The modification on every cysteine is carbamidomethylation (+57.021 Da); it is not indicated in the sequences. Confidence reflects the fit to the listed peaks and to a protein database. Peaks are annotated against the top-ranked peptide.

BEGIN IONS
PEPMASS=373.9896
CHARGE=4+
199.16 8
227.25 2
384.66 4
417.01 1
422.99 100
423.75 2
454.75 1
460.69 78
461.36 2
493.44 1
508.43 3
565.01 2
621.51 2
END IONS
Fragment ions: 460.69 = b7 2+ | 508.43 = b8-H2O 2+ | 621.51 = b10-H2O 2+
Possible sequences:
1. HYKILKHIIISK [toss-up, 60%]

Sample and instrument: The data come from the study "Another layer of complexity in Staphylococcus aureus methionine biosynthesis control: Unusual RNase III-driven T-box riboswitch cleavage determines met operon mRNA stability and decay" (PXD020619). The sample is from Staphylococcus aureus subsp. aureus str. Newman. Sample conditions: strain: Newman; material: cells; medium: chemically defined medium without methionine; treatment: methionine addition after methionine deprivation; dose: 10 mM methionine. Cleaved with trypsin. Expect fragment mass errors of up to 0.5 m/z.